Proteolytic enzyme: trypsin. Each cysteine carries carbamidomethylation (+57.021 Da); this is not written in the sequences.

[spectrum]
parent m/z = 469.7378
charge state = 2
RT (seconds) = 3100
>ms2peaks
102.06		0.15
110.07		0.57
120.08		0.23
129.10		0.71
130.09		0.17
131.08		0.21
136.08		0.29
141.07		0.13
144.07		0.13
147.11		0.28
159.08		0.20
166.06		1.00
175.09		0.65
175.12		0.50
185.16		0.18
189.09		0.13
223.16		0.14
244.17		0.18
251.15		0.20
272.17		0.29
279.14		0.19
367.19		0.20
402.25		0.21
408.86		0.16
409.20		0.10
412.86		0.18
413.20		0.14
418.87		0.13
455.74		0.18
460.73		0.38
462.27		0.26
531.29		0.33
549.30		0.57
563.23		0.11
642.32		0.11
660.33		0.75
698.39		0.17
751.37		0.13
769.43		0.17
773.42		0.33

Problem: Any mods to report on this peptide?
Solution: Yes, the peptide bears formylation on the N-terminus.

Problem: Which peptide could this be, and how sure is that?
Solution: [Formyl]-HIEEGLGR
Probability: 85%
Close rivals: none close

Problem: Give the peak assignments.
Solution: 166.06 is b1 | 660.33 is y6 | 110.07 is imm H | 175.12 is y1 | 460.73 is p-H2O++ | 773.42 is y7 | 531.29 is y5 | 402.25 is y4 | 251.15 is a2 | 279.14 is b2 | 102.06 is imm E | 642.32 is y6-H2O

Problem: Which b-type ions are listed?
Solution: b1 and b2.

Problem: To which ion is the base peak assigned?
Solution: The peak at m/z 166.06 is b1: the first residue (H), charge 1+.

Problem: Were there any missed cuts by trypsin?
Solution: Missed sites: 0.

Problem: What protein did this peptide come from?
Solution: Mitofusin-2 (Mfn2, Q80U63), residues 469 to 476.